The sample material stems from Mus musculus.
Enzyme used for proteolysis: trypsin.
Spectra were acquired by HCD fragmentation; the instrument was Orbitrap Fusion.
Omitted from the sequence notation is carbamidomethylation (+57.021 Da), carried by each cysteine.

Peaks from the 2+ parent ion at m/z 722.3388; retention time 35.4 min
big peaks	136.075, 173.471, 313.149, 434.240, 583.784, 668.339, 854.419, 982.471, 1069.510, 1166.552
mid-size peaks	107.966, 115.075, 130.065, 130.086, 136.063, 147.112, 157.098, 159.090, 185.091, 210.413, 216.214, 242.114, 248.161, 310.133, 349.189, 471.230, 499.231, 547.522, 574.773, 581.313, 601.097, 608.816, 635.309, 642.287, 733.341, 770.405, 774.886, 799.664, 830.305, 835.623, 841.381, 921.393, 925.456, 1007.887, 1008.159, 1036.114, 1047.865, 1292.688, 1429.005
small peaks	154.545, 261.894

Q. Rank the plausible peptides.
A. {"GGYPSGAWSFWTK": "99%"}

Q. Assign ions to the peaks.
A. y1-NH3 130.086, imm(Y) 136.075, y1 147.112, internal PS-CO 157.098, imm(W) 159.090, internal PS 185.091, internal PSG 242.114, y2 248.161, internal PSGA 313.149, y3 434.240, internal PSGAW 499.231, y10-H2O++ 574.773, y4 581.313, y10++ 583.784, y5 668.339, y6 854.419, y7 925.456, y8 982.471, y9 1069.510, y10 1166.552

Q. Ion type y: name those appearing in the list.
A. y1, y2, y3, y4, y5, y6, y7, y8, y9 and y10.

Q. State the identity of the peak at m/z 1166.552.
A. m/z 1166.552 is labelled y10, which refers to the last 10 residues (PSGAWSFWTK), charge 1+.

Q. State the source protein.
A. Cathepsin B (Ctsb, P10605), residues 152 to 164.

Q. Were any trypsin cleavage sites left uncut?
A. None.